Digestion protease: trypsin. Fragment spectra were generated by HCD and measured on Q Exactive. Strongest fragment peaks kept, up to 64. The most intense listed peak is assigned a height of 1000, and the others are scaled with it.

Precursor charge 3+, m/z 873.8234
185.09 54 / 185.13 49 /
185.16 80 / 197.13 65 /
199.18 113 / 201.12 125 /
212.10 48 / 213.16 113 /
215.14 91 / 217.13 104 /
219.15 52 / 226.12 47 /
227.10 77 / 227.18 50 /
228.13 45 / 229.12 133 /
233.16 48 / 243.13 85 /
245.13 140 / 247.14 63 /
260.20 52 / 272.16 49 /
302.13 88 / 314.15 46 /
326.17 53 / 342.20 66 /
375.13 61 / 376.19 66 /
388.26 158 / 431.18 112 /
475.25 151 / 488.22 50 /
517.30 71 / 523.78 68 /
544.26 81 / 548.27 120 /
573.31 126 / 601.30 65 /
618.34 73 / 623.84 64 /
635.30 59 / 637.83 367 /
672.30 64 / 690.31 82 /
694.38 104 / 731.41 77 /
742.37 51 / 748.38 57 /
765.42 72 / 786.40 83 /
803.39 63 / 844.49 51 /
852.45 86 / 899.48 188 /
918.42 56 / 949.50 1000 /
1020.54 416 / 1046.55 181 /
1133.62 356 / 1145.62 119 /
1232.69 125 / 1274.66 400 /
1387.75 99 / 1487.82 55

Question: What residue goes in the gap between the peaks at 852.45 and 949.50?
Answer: They sit 97.05 apart, and that matches proline (P) (residue mass 97.05).

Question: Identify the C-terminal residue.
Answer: K, lysine.

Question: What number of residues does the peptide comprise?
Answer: 24 amino acid residues.

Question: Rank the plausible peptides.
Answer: TAEEINKIFVEIVIAPSFTEGALK
Estimated probability: 0.90
Alternatives: none

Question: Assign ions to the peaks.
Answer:
- 185.09: internal-PS
- 185.13: internal-IA
- 185.16: internal-IV-CO
- 201.12: internal-VE-CO
- 213.16: internal-IV
- 215.14: internal-EI-CO
- 219.15: internal-FV-CO
- 228.13: internal-IN
- 229.12: internal-VE
- 243.13: internal-EI
- 247.14: internal-FV
- 260.20: y2
- 302.13: b3
- 342.20: internal-VEI
- 376.19: internal-FVE
- 388.26: y4
- 431.18: b4
- 475.25: y9^2
- 517.30: y5
- 523.78: b9^2
- 544.26: b5
- 573.31: b10^2
- 618.34: y6
- 637.83: b11^2
- 694.38: b12^2
- 748.38: y7-NH3
- 765.42: y7
- 786.40: b7
- 852.45: y8
- 899.48: b8
- 949.50: y9
- 1020.54: y10
- 1046.55: b9
- 1133.62: y11
- 1145.62: b10
- 1232.69: y12
- 1274.66: b11
- 1387.75: b12

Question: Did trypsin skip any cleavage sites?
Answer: Total missed: 1 (after K7).

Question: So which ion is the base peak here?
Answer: m/z 949.50 is due to y9, that is, the last 9 residues (PSFTEGALK), charge 1+.

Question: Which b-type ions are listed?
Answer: b3, b4, b5, b7, b8, b9, b10, b11 and b12.